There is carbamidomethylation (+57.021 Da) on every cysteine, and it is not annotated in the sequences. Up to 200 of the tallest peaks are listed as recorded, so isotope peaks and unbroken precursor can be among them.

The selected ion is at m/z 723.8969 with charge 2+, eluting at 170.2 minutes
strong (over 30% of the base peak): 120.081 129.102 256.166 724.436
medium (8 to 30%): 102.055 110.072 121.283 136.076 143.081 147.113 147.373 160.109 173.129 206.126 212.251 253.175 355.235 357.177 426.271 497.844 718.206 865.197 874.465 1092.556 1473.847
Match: (carb)-VLVAFEELQDLK
Certainty: 90%
PTMs: carbamylation on the N-terminus | Calculated mass: 1445.7766 Da | Share of listed intensity explained: 59% | Backbone bonds with an ion: 5 of 11 | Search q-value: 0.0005 | Organism: Nematostella vectensis | Order taken from the database: F5-L11
Ions assigned: b2 = 256.166, y1-18 = 129.102, Imm-F = 120.081, b3 = 355.235, y9 = 1092.556, b1 = 143.081, y1 = 147.113, int(LQD) = 357.177, b4 = 426.271, Imm-E = 102.055

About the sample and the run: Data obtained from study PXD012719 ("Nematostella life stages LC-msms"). Sampled organism(s): Nematostella vectensis. enzyme=trypsin. Acquired on Q Exactive with HCD.